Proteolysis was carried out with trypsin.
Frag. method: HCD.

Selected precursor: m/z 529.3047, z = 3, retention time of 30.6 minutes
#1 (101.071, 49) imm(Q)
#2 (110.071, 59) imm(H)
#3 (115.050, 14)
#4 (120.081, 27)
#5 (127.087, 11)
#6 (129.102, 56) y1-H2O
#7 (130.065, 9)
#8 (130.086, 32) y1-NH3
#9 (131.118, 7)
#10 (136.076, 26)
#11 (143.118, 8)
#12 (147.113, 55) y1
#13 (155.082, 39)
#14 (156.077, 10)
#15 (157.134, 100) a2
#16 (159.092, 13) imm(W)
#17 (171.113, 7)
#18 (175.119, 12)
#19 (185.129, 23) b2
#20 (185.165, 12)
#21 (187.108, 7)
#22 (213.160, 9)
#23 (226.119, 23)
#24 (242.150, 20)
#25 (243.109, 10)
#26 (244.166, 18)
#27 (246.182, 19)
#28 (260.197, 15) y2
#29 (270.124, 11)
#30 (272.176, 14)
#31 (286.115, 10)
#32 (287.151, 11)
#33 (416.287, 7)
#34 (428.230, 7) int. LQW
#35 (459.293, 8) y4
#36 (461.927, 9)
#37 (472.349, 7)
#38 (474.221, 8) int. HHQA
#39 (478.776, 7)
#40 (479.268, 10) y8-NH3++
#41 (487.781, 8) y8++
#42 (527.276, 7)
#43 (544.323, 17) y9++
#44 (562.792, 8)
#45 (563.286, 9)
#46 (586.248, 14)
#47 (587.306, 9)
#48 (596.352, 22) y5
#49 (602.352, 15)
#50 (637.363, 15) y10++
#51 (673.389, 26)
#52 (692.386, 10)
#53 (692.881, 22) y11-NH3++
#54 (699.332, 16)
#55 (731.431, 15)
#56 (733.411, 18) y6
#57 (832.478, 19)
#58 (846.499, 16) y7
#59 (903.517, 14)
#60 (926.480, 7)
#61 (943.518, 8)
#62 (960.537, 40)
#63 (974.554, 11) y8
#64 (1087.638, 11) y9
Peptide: ALQWLQLHHQALK (confident, 99%)
Calculated monoisotopic mass: 1584.8889 Da | Explained intensity: 50% | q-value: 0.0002 | Measured neutral mass: 1584.892 Da | Cleavage: one end was not made by the enzyme | Stretches of unproven order: A1-L2, Q10-A11